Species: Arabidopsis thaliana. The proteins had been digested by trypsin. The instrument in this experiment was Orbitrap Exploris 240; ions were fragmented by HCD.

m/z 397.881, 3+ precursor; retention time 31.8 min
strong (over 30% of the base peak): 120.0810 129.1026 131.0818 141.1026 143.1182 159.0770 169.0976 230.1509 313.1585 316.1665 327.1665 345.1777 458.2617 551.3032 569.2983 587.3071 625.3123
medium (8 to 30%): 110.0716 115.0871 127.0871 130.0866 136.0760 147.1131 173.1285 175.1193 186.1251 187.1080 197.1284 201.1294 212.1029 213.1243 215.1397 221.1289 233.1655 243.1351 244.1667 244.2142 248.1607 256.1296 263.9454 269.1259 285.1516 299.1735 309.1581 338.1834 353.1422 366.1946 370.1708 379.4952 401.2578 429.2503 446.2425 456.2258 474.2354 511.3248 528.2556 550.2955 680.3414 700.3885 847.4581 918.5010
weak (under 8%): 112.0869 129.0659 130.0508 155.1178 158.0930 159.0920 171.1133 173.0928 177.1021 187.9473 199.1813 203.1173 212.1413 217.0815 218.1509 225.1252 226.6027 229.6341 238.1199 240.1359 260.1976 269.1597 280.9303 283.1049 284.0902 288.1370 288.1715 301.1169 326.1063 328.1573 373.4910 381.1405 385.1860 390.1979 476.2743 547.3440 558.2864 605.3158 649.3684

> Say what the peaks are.
  120.0810 immonium F
  129.1026 y1-H2O
  130.0866 y1-NH3
  131.0818 a2
  147.1131 y1
  159.0770 b2
  173.0928 y3-H2O^2
  229.6341 y4-H2O^2
  230.1509 y2-H2O
  238.1199 b3-H2O
  240.1359 APA internal
  248.1607 y2
  256.1296 b3
  299.1735 a4
  309.1581 b4-H2O
  316.1665 PAF internal
  327.1665 b4
  345.1777 y3-H2O
  429.2503 PAFI internal
  446.2425 a5
  456.2258 b5-H2O
  458.2617 y4-H2O
  474.2354 b5
  476.2743 y4
  605.3158 y5
  700.3885 y6-H2O
  847.4581 y7-H2O
  918.5010 y8-H2O

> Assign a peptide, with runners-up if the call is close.
SAPAFIELDTK, probability 99%

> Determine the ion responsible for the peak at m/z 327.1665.
m/z 327.1665 = b4; the first 4 residues (SAPA), charge 1+.

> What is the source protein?
ATP synthase subunit beta, chloroplastic (atpB, P19366), residues 135 to 145.